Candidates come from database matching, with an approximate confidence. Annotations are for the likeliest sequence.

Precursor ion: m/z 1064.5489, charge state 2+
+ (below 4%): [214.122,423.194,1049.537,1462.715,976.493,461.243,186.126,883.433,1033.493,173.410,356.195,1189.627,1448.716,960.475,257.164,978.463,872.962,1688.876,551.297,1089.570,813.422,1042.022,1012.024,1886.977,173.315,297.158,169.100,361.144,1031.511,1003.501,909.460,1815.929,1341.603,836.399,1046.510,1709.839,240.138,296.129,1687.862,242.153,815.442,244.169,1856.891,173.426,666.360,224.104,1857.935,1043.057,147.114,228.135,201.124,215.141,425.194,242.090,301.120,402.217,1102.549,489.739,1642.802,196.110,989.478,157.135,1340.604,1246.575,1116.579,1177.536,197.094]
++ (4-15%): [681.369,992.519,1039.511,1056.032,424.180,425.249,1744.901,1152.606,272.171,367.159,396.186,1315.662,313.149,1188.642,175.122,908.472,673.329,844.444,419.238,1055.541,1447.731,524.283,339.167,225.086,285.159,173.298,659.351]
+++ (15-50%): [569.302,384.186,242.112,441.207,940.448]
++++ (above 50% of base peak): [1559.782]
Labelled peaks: y1 = 175.122 | b2-H2O = 224.104 | b2 = 242.112 | y2 = 272.171 | a3 = 285.159 | b3 = 313.149 | b4 = 384.186 | y3-NH3 = 402.217 | y3 = 419.238 | b5-H2O = 423.194 | internal-PAAGK = 425.249 | b5 = 441.207 | b6-H2O = 551.297 | b6 = 569.302 | b7 = 666.360 | y5 = 681.369 | b8 = 813.422 | y14^2+ = 844.444 | y15^2+ = 872.962 | y7 = 883.433 | y16^2+ = 908.472 | y8 = 940.448 | b9 = 976.493 | y18^2+ = 992.519 | y9 = 1039.511 | prec-H2O^2+ = 1055.541 | prec-NH3^2+ = 1056.032 | b10 = 1089.570 | y10 = 1152.606 | b11 = 1188.642 | y11 = 1315.662 | b14 = 1447.731 | y12 = 1462.715 | y13 = 1559.782 | y14 = 1687.862 | y14 13C = 1688.876 | b16 = 1709.839 | y15 = 1744.901 | y16 = 1815.929 | y17 = 1886.977
Possible identities:
1. [+57.0215]-SPAAGKPFYLVGSDYVFPR	65%

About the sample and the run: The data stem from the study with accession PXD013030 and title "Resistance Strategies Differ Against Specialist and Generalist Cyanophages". Conditions of this sample: organism: Synechococcus; treatment: cyanophage infection. The digest was prepared with trypsin. These are HCD spectra acquired on Q Exactive.